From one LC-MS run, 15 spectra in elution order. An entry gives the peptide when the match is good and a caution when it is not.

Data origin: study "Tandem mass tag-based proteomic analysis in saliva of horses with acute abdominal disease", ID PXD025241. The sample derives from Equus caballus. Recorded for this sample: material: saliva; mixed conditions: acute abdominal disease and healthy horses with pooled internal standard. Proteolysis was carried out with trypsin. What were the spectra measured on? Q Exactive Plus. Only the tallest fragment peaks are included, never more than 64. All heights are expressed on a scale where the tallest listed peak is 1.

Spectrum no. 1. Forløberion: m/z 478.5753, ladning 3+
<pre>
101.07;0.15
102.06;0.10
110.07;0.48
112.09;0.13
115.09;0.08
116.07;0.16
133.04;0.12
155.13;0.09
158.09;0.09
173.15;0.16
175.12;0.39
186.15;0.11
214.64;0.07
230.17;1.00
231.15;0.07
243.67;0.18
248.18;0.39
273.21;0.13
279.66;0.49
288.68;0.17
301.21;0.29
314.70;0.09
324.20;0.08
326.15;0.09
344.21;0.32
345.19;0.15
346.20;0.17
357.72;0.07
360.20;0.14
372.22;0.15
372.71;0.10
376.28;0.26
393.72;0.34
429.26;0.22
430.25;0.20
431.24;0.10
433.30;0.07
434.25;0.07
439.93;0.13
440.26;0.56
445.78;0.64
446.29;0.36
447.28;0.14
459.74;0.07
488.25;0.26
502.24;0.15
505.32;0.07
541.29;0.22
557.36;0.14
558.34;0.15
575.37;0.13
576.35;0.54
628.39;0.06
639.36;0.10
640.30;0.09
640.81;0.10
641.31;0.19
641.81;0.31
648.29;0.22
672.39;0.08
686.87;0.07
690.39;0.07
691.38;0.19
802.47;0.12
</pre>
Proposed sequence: [+229.1629]-RGDLDC[+57.0215]GAGQR
Conf.: high
Competing matches: -
Modifications: a TMT 6/10/11-plex tag on the N-terminus and carbamidomethylation on C6; Molecular formula: C53[13C]4H97N20[15N]O20S; Precursor error: -0.2 ppm; Explained intensity: 28%; Protein's organism: Equus caballus; Specificity: one end was not made by the enzyme
Peak labels: 230.17 is tag ion | 279.66 is b3++ | 175.12 is y1 | 393.72 is b5++ | 488.25 is y5 | 648.29 is y6 | 541.29 is b3-NH3 | 101.07 is imm Q | 360.20 is y3 | 112.09 is imm R-NH3 | 133.04 is imm C(cam) | 158.09 is y1-NH3

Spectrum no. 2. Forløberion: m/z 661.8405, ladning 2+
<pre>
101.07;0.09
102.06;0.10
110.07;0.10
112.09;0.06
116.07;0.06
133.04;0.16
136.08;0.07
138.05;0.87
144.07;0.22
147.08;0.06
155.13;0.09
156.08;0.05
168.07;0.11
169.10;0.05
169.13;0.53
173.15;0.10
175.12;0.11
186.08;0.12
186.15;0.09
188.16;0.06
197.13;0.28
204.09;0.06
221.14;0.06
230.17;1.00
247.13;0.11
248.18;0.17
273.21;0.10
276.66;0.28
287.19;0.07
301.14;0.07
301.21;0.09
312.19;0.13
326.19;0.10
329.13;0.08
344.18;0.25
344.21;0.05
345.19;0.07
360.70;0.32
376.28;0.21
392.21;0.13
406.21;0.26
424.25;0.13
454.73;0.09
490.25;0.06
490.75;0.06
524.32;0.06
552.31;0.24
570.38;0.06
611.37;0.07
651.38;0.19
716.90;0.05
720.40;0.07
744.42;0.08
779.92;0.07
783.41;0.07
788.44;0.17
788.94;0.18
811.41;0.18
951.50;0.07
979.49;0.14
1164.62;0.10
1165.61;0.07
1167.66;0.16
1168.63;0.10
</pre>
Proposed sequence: [+229.1629]-GHQVC[+57.0215]PAPVE
Conf.: high
Competing matches: -
Modifications: a TMT 6/10/11-plex tag on the N-terminus and carbamidomethylation on C5; Molecular formula: C54[13C]4H92N15[15N]O17S; Precursor error: +1.0 ppm; Explained intensity: 35%; Protein's organism: Equus caballus; Specificity: one end was not made by the enzyme
Peak labels: 230.17 is tag ion | 406.21 is b5++ | 344.18 is y3 | 552.31 is b3 | 651.38 is b4 | 811.41 is b5 | 133.04 is imm C(cam) | 979.49 is b7 | 424.25 is b2 | 247.13 is y2 | 110.07 is imm H | 102.06 is imm E | 101.07 is imm Q | 454.73 is b6++ | 951.50 is a7 | 783.41 is a5 | 287.19 is b1 | 490.25 is b7++ | 524.32 is a3

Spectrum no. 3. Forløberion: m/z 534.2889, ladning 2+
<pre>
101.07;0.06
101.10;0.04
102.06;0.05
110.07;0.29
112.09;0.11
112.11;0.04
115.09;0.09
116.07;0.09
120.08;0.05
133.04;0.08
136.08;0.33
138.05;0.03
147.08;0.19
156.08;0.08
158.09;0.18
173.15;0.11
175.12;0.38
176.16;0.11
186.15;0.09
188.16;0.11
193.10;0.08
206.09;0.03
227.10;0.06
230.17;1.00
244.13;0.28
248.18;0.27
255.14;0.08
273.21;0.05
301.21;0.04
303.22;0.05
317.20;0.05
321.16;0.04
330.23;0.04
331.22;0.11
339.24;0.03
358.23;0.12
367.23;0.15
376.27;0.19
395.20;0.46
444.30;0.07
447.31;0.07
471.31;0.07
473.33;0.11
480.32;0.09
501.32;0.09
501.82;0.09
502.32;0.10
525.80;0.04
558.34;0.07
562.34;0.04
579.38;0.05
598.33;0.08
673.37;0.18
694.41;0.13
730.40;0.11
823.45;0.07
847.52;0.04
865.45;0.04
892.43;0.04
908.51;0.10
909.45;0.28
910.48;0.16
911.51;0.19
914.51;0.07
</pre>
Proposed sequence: [+229.1629]-TLNN[+0.9840]GYR
Conf.: high
Competing matches: -
Modifications: a TMT 6/10/11-plex tag on the N-terminus and deamidation on N4; Molecular formula: C43[13C]4H75N12[15N]O15; Precursor error: +2.1 ppm; Explained intensity: 39%; Protein's organism: Equus caballus
Peak labels: 230.17 is tag ion | 395.20 is y3 | 175.12 is y1 | 136.08 is imm Y | 673.37 is b4 | 158.09 is y1-NH3 | 331.22 is b1 | 112.09 is imm R-NH3 | 730.40 is b5 | 444.30 is b2 | 558.34 is b3 | 303.22 is a1 | 321.16 is y2-NH3

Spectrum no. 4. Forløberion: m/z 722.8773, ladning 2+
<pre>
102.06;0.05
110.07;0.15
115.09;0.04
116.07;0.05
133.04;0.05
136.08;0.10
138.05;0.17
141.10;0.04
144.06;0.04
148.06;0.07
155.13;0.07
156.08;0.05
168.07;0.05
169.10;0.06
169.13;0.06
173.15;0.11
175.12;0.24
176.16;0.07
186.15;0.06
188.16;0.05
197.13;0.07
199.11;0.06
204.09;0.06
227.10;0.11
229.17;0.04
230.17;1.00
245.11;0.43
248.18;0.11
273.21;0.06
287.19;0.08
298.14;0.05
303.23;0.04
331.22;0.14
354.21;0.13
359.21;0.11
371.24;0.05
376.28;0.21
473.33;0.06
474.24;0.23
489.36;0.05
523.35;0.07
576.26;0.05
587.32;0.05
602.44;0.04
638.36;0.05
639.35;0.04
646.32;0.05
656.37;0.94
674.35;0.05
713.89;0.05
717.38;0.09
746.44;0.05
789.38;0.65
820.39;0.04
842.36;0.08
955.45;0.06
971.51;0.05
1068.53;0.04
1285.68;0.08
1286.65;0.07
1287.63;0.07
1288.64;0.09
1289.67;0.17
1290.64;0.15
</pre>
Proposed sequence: [+229.1629]-EN[+0.9840]ISDPTSPVR
Conf.: high
Competing matches: -
Modifications: a TMT 6/10/11-plex tag on the N-terminus and deamidation on N2; Molecular formula: C58[13C]4H102N15[15N]O23; Precursor error: -0.5 ppm; Explained intensity: 49%
Peak labels: 230.17 is tag ion | 656.37 is y6 | 789.38 is b5 | 175.12 is y1 | 474.24 is b2 | 331.22 is a1 | 354.21 is y3-NH3 | 359.21 is b1 | 102.06 is imm E | 971.51 is y9 | 587.32 is b3 | 638.36 is y6-H2O | 674.35 is b4 | 371.24 is y3 | 639.35 is y6-NH3 | 1068.53 is y10-H2O

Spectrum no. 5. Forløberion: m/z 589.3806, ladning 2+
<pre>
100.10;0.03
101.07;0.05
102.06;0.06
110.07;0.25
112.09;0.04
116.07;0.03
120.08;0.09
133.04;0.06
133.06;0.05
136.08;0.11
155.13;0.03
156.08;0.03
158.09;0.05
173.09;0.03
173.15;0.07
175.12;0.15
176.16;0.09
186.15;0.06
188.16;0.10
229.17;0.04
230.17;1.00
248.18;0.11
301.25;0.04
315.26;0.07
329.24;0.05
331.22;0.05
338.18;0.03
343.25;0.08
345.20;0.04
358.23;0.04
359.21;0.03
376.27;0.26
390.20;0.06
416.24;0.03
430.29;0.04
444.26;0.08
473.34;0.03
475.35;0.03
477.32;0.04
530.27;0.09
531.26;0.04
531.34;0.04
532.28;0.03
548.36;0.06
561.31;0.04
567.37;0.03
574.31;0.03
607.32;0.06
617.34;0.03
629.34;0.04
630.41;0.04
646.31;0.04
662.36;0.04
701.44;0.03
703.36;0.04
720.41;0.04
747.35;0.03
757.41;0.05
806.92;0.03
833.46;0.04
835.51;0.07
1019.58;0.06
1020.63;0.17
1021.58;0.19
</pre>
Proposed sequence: [+229.1629]-LSTVATK[+229.1629]
Conf.: medium
Competing matches: -
Peak labels: 230.17 is tag ion | 376.27 is y1 | 343.25 is b1 | 315.26 is a1 | 835.51 is y6 | 548.36 is y3 | 477.32 is y2 | 531.34 is b3 | 430.29 is b2 | 630.41 is b4 | 701.44 is b5

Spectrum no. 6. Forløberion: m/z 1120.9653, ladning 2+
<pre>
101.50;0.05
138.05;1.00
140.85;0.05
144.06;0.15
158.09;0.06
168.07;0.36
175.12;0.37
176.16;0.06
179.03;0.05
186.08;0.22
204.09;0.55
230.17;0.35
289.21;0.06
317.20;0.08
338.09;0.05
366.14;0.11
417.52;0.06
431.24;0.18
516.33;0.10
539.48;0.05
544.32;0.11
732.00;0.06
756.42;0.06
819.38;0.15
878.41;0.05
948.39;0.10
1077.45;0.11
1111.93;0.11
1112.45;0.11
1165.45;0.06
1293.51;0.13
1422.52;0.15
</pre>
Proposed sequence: [+229.1629]-SNIC[+57.0215]DEESETC[+57.0215]YAYDR
Conf.: high
Competing matches: -
Modifications: a TMT 6/10/11-plex tag on the N-terminus, carbamidomethylation on C4 and carbamidomethylation on C11; Molecular formula: C88[13C]4H138N23[15N]O37S2; Precursor error: -1.8 ppm; Explained intensity: 40%; Specificity: one end was not made by the enzyme
Peak labels: 175.12 is y1 | 230.17 is tag ion | 431.24 is b2 | 1422.52 is y11 | 819.38 is b5 | 1293.51 is y10 | 544.32 is b3 | 1077.45 is y8 | 1112.45 is precursor-NH3++ | 516.33 is a3 | 948.39 is y7 | 317.20 is b1 | 158.09 is y1-NH3 | 289.21 is a1

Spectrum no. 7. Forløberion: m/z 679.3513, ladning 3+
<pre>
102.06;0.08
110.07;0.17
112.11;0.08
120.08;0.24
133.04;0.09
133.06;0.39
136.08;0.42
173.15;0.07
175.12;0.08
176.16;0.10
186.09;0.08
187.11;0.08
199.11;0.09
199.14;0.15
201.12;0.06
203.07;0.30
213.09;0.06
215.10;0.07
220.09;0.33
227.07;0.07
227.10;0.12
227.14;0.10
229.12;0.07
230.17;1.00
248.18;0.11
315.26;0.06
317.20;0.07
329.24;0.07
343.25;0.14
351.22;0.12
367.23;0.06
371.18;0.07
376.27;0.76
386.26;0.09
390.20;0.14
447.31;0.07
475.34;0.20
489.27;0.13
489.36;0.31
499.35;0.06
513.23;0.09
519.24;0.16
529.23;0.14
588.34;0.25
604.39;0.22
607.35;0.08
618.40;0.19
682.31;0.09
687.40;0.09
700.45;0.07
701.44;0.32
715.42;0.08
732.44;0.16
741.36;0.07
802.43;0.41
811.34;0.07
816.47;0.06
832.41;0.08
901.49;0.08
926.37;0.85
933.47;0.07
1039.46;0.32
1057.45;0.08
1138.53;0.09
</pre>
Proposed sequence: [+229.1629]-HC[+57.0215]VDSGGDFNVEIK[+229.1629] as its M+1 isotope
Conf.: medium
Competing matches: -
Peak labels: 230.17 is tag ion | 376.27 is y1 | 1039.46 is b8-H2O | 489.36 is y2 | 120.08 is imm F | 618.40 is y3 | 110.07 is imm H | 529.23 is b8++ | 133.04 is imm C(cam) | 102.06 is imm E | 1057.45 is b8 | 741.36 is b4 | 700.45 is y4-NH3 | 371.18 is b4++ | 367.23 is b1

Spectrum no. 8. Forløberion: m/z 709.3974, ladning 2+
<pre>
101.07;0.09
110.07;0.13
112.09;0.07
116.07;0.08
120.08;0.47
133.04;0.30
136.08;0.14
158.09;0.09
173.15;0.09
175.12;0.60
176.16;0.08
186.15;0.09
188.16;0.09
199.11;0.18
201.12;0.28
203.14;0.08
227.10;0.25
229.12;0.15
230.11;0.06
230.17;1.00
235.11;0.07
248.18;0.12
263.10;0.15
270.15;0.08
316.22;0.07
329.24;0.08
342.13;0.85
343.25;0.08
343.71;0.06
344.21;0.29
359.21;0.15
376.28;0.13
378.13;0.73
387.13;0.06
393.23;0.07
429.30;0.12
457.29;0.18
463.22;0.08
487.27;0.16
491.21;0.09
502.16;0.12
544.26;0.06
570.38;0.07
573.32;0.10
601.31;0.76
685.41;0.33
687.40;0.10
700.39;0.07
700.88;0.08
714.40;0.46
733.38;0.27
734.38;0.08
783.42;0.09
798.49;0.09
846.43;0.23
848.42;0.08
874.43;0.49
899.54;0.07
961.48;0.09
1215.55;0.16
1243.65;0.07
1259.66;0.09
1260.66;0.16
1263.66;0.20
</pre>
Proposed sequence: [+229.1629]-NIIDLTQTDR
Conf.: high
Competing matches: -
Modifications: a TMT 6/10/11-plex tag on the N-terminus; Molecular formula: C57[13C]4H105N16[15N]O21; Precursor error: +1.9 ppm; Explained intensity: 30%; Specificity: one end was not made by the enzyme
Peak labels: 230.17 is tag ion | 175.12 is y1 | 685.41 is b4 | 344.21 is b1 | 733.38 is y6 | 457.29 is b2 | 429.30 is a2 | 961.48 is y8 | 798.49 is b5 | 158.09 is y1-NH3 | 101.07 is imm Q | 848.42 is y7 | 700.88 is precursor-NH3++ | 316.22 is a1 | 700.39 is precursor-H2O++ | 570.38 is b3 | 899.54 is b6 | 112.09 is imm R-NH3

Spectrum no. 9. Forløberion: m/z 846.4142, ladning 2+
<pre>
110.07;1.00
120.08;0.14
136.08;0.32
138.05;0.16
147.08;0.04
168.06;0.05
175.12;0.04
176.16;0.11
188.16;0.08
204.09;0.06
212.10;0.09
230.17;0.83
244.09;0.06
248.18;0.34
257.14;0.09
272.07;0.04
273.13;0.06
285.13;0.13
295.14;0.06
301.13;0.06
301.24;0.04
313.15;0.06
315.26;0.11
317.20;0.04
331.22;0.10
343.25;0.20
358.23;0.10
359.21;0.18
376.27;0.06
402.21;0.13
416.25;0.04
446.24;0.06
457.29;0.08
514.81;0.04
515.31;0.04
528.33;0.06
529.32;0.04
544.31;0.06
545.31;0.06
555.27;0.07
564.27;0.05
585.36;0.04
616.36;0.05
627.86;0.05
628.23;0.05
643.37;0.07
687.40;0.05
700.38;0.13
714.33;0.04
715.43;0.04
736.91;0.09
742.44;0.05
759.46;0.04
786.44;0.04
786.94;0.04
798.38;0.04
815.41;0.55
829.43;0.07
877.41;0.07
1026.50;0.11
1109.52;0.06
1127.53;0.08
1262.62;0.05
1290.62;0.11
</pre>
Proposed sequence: [+229.1629]-LNQDDPNTYHFV
Conf.: high
Competing matches: -
Modifications: a TMT 6/10/11-plex tag on the N-terminus; Molecular formula: C73[13C]4H111N18[15N]O24; Precursor error: -0.9 ppm; Explained intensity: 64%; Protein's organism: Equus caballus; Specificity: one end was not made by the enzyme
Peak labels: 110.07 is imm H | 230.17 is tag ion | 815.41 is b5 | 136.08 is imm Y | 343.25 is b1 | 120.08 is imm F | 285.13 is HF internal | 700.38 is b4 | 402.21 is y3 | 1026.50 is b7 | 1290.62 is b9 | 315.26 is a1 | 257.14 is HF-CO internal | 212.10 is PN internal | 1127.53 is b8 | 457.29 is b2 | 877.41 is y7 | 1109.52 is b8-H2O | 244.09 is QD internal | 295.14 is PNT-H2O internal | 301.13 is YH internal | 313.15 is PNT internal | 273.13 is YH-CO internal | 1262.62 is a9 | 585.36 is b3 | 714.33 is b10++ | 798.38 is b5-NH3

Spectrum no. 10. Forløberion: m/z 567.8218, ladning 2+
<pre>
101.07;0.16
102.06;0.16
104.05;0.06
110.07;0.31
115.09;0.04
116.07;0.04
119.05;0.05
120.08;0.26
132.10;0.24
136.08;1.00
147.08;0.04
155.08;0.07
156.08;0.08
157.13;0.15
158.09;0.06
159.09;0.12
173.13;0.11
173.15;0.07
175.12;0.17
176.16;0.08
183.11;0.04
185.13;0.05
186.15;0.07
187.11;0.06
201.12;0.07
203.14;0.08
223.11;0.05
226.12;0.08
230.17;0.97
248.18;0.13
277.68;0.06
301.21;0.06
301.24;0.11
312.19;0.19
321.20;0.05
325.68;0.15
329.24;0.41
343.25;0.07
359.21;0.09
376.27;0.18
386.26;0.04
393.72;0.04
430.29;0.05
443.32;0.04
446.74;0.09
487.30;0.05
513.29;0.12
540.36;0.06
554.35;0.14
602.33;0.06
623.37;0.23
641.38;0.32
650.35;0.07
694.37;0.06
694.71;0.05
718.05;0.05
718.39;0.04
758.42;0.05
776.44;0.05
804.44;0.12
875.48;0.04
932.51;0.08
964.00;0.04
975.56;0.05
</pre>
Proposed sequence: [+229.1629]-VPQSYAGAL
Conf.: high
Competing matches: -
Modifications: a TMT 6/10/11-plex tag on the N-terminus; Molecular formula: C49[13C]4H84N11[15N]O15; Precursor error: +0.6 ppm; Explained intensity: 48%; Protein's organism: Equus caballus; Specificity: one end was not made by the enzyme
Peak labels: 136.08 is imm Y | 230.17 is tag ion | 329.24 is b1 | 641.38 is b4 | 132.10 is y1 | 623.37 is b4-H2O | 101.07 is imm Q | 554.35 is b3 | 804.44 is b5 | 301.24 is a1 | 932.51 is b7 | 203.14 is y2 | 185.13 is y2-H2O | 875.48 is b6

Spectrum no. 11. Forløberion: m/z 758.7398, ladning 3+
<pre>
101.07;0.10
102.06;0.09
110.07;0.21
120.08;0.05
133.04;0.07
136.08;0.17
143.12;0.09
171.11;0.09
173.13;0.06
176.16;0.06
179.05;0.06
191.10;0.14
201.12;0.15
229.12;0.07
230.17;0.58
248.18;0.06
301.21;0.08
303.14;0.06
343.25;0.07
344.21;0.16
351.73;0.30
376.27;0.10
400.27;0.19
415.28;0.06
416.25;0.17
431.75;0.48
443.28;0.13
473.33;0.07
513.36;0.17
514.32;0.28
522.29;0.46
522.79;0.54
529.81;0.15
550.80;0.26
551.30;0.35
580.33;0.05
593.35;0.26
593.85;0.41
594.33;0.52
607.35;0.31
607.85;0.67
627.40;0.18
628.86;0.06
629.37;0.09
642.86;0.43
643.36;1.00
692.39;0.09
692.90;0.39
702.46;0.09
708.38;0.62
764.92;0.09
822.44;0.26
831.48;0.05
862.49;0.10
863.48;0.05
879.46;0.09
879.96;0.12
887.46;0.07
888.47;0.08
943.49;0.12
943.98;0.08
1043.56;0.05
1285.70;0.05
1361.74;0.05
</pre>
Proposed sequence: [+229.1629]-K[+229.1629]C[+57.0215]DPVEVELDNQVVTA
Conf.: high
Competing matches: -
Modifications: a TMT 6/10/11-plex tag on the N-terminus, a TMT 6/10/11-plex tag on K1 and carbamidomethylation on C2; Molecular formula: C92[13C]8H166N22[15N]2O33S; Precursor error: -0.1 ppm; Explained intensity: 28%; Specificity: one end was not made by the enzyme
Peak labels: 708.38 is b8++ | 230.17 is tag ion | 594.33 is b6++ | 431.75 is b3++ | 822.44 is b10++ | 529.81 is b5++ | 191.10 is y2 | 879.96 is b11++ isotope | 943.49 is b12++ | 101.07 is imm Q | 862.49 is b3 | 879.46 is b11++ | 102.06 is imm E | 764.92 is b9++ | 133.04 is imm C(cam)

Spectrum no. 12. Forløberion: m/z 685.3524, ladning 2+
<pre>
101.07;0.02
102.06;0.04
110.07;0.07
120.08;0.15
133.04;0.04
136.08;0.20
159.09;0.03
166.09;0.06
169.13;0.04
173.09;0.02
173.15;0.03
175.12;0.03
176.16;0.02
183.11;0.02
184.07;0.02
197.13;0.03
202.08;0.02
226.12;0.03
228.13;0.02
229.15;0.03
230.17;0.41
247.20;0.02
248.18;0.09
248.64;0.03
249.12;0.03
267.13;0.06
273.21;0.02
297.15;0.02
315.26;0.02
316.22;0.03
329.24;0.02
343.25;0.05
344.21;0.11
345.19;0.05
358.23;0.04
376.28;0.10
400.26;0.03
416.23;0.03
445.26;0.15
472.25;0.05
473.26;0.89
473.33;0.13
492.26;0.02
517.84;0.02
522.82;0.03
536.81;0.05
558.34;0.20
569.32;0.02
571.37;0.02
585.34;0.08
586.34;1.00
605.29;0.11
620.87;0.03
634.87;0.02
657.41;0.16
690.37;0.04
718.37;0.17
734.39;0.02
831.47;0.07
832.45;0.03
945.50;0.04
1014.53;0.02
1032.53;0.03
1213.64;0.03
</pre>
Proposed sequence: [+229.1629]-QC[+57.0215]SIINSATF
Conf.: fairly high
Competing matches: -
Modifications: a TMT 6/10/11-plex tag on the N-terminus and carbamidomethylation on C2; Molecular formula: C56[13C]4H97N14[15N]O19S; Precursor error: -0.6 ppm; Explained intensity: 23%; Specificity: one end was not made by the enzyme
Peak labels: 230.17 is tag ion | 718.37 is b4 | 120.08 is imm F | 605.29 is b3 | 831.47 is b5 | 166.09 is y1 | 267.13 is y2 | 133.04 is imm C(cam) | 358.23 is b1 | 690.37 is a4 | 945.50 is b6 | 249.12 is y2-H2O | 1032.53 is b7 | 1014.53 is b7-H2O | 101.07 is imm Q

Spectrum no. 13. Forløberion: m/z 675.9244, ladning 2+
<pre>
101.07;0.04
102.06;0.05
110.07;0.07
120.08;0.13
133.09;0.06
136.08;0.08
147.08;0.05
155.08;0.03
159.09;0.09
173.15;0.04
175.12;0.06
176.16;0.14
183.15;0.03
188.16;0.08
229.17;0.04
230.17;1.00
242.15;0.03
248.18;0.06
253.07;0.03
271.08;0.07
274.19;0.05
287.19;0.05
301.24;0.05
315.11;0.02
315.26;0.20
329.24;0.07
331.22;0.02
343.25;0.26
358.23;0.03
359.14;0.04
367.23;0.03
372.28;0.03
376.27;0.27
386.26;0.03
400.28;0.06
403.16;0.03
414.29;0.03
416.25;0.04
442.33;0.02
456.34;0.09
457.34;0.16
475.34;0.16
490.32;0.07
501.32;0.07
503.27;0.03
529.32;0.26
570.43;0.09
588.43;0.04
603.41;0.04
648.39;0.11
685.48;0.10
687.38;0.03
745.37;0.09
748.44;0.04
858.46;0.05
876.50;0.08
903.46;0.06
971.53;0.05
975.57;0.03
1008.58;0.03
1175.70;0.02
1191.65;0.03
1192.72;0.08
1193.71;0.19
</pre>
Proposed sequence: [+229.1629]-IFLASDVK[+229.1629]
Conf.: fairly high
Competing matches: -
Modifications: a TMT 6/10/11-plex tag on the N-terminus and a TMT 6/10/11-plex tag on K8; Molecular formula: C58[13C]8H109N11[15N]2O16; Precursor error: +1.3 ppm; Explained intensity: 42%; Specificity: one end was not made by the enzyme
Peak labels: 230.17 is tag ion | 376.27 is y1 | 343.25 is b1 | 315.26 is a1 | 475.34 is y2 | 120.08 is imm F | 876.50 is b6 | 490.32 is b2 | 748.44 is y5 | 603.41 is b3 | 1008.58 is y7 | 975.57 is b7

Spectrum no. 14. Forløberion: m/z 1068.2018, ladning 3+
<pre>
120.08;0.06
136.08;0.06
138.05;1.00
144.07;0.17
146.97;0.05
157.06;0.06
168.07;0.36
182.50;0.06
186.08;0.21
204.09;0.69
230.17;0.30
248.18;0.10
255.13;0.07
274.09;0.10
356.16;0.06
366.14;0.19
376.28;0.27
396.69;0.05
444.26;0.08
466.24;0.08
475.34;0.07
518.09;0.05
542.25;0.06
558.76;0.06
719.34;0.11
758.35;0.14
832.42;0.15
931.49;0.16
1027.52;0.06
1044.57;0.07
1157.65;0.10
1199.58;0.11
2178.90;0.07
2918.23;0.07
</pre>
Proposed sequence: [+229.1629]-TDGSEIVLLTDGEDNTISSC[+57.0215]FNEVK[+229.1629] as its M+1 isotope
Conf.: fairly high
Competing matches: -
Modifications: a TMT 6/10/11-plex tag on the N-terminus, carbamidomethylation on C20 and a TMT 6/10/11-plex tag on K25; Molecular formula: C130[13C]8H223N31[15N]2O51S; Explained intensity: 26%
Peak labels: 230.17 is tag ion | 376.28 is y1 | 931.49 is b7 | 832.42 is b6 | 1199.58 is y8 | 719.34 is b5 | 1157.65 is b9 | 1044.57 is b8 | 475.34 is y2 | 120.08 is imm F

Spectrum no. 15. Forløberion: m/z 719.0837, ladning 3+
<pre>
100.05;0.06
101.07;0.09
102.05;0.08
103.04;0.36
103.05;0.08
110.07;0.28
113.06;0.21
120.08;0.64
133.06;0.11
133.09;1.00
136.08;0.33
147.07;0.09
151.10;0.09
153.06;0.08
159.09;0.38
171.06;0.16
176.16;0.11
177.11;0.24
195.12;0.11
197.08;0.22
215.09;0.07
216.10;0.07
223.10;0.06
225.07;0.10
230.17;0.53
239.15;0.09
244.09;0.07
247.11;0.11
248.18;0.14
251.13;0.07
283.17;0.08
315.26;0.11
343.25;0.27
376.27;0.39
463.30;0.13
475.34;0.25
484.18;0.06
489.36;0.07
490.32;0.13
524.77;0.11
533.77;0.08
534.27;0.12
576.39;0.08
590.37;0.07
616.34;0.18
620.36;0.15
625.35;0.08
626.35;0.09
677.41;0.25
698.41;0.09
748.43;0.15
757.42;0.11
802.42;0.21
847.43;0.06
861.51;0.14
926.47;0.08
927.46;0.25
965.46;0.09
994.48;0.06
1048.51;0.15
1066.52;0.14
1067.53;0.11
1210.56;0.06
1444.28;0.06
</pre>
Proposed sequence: [+229.1629]-ISGEWYTIILASDVK[+229.1629] as its M+2 isotope
Conf.: high
Competing matches: -
Modifications: a TMT 6/10/11-plex tag on the N-terminus and a TMT 6/10/11-plex tag on K15; Molecular formula: C95[13C]8H163N19[15N]2O28; Explained intensity: 35%; Protein's organism: Equus caballus
Peak labels: 230.17 is tag ion | 376.27 is y1 | 159.09 is imm W | 136.08 is imm Y | 343.25 is b1 | 677.41 is y4 | 475.34 is y2 | 802.42 is b5 | 616.34 is b4 | 748.43 is y5 | 1048.51 is b7-H2O | 1066.52 is b7 | 861.51 is y6 | 315.26 is a1 | 102.05 is imm E | 590.37 is y3